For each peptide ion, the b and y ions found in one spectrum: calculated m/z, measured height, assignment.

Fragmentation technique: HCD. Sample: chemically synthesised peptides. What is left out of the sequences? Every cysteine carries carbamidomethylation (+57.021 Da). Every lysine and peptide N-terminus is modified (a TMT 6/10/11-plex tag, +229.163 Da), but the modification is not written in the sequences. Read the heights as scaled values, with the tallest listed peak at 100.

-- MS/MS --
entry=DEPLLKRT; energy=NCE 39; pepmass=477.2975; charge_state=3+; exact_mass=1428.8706
|Peak m/z|Int.|ion|
|---|---|---|
|120.066|6|y1|
|276.167|6|y2|
|345.197|67|b1|
|373.758|3|y4++|
|474.240|100|b2|
|478.826|58|y6++|
|543.348|36|y7++|
|571.292|14|b3|
|577.863|23|b6++|
|633.424|5|y3|
|684.377|31|b4|
|797.461|7|b5|

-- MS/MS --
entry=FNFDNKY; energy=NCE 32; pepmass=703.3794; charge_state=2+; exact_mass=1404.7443
|Peak m/z|Int.|ion|
|---|---|---|
|182.081|2|y1|
|377.239|33|b1|
|491.282|22|b2|
|539.339|13|y2|
|612.843|37|b6++|
|638.350|11|b3|
|653.382|98|y3|
|753.377|100|b4|
|768.409|21|y4|
|867.420|12|b5|
|915.477|20|y5|
|1029.520|42|y6|

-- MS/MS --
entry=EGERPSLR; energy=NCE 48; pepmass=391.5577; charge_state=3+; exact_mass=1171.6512
|Peak m/z|Int.|ion|
|---|---|---|
|175.119|100|y1|
|236.648|6|y4++|
|288.203|12|y2|
|314.698|4|y5++|
|351.193|12|b4++|
|359.213|38|b1|
|375.235|39|y3|
|407.730|8|y7++|
|416.234|38|b2|
|472.288|62|y4|
|545.277|22|b3|
|798.431|4|b5|

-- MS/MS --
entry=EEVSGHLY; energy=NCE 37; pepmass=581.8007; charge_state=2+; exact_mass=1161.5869
|Peak m/z|Int.|ion|
|---|---|---|
|182.081|6|y1|
|295.165|3|y2|
|359.213|4|b1|
|432.224|2|y3|
|434.722|15|b6++|
|488.255|11|b2|
|587.324|10|b3|
|674.356|20|b4|
|731.377|100|b5|
|868.436|9|b6|

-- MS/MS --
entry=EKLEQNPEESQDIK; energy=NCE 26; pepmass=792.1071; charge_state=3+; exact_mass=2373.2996
|Peak m/z|Int.|ion|
|---|---|---|
|358.739|5|b2++|
|359.213|4|b1|
|366.726|1|y4++|
|376.276|35|y1|
|415.281|5|b3++|
|479.802|26|b4++|
|489.360|53|y2|
|543.832|28|b5++|
|587.811|44|y8++|
|600.853|100|b6++|
|604.387|29|y3|
|644.833|5|y9++|
|649.379|9|b7++|
|708.862|1|y10++|
|713.901|59|b8++|
|716.471|2|b2|
|732.445|18|y4|
|778.422|78|b9++|
|819.477|45|y5|
|821.938|27|b10++|
|829.555|2|b3|
|885.967|17|b11++|
|943.481|70|b12++|
|948.520|24|y6|
|958.597|6|b4|
|1000.023|18|b13++|
|1008.554|6|y13++|
|1077.562|7|y7|
|1086.656|8|b5|
|1174.615|30|y8|
|1200.699|24|b6|
|1288.658|5|y9|
|1416.717|4|y10|
|1426.794|1|b8|
|1545.759|1|y11|
|1555.837|1|b9|
|1658.844|1|y12|

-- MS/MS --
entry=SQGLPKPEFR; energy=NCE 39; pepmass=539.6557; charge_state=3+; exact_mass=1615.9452
|Peak m/z|Int.|ion|
|---|---|---|
|175.119|40|y1|
|317.202|13|b1|
|322.187|100|y2|
|445.261|11|b2|
|501.800|27|y6++|
|502.282|51|b3|
|535.342|76|b6++|
|548.283|22|y4|
|558.342|3|y7++|
|583.869|2|b7++|
|586.853|13|y8++|
|615.366|33|b4|
|648.390|73|b8++|
|650.882|10|y9++|
|712.419|2|b5|
|721.924|17|b9++|
|1002.593|11|y6|
|1172.699|2|y8|

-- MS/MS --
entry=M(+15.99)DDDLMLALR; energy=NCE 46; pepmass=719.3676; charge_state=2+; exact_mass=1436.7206
|Peak m/z|Int.|ion|
|---|---|---|
|175.119|100|y1|
|288.203|12|y2|
|359.240|10|y3|
|472.324|8|y4|
|603.365|6|y5|
|607.260|1|b3|
|716.449|44|y6|
|722.286|11|b4|
|831.476|17|y7|
|835.370|8|b5|
|946.503|10|y8|
|966.411|3|b6|
|1061.530|6|y9|

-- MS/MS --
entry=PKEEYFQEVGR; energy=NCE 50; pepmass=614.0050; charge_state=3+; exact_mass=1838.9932
|Peak m/z|Int.|ion|
|---|---|---|
|175.119|100|y1|
|232.140|27|y2|
|331.209|48|y3|
|342.744|10|b2++|
|407.265|29|b3++|
|460.251|12|y4|
|471.787|78|b4++|
|553.318|25|b5++|
|588.310|11|y5|
|626.853|4|b6++|
|684.481|2|b2|
|690.882|3|b7++|
|735.378|11|y6|
|813.523|4|b3|
|898.442|17|y7|
|942.566|7|b4|
|1027.484|11|y8|
|1105.629|4|b5|
|1156.527|4|y9|

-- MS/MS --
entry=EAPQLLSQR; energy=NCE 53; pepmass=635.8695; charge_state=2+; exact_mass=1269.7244
|Peak m/z|Int.|ion|
|---|---|---|
|175.119|36|y1|
|303.178|4|y2|
|359.213|100|b1|
|390.210|4|y3|
|430.250|96|b2|
|503.294|2|y4|
|527.303|13|b3|
|616.378|2|y5|
|655.361|17|b4|

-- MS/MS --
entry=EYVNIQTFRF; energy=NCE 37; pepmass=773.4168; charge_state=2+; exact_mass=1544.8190
|Peak m/z|Int.|ion|
|---|---|---|
|166.086|2|y1|
|322.187|8|y2|
|359.213|45|b1|
|469.256|7|y3|
|522.276|45|b2|
|570.303|7|y4|
|621.345|35|b3|
|690.877|15|b9++|
|698.362|10|y5|
|735.387|100|b4|
|811.446|10|y6|
|848.472|44|b5|
|925.489|21|y7|
|976.530|25|b6|
|1024.557|21|y8|
|1077.578|12|b7|
|1187.621|43|y9|
|1224.646|7|b8|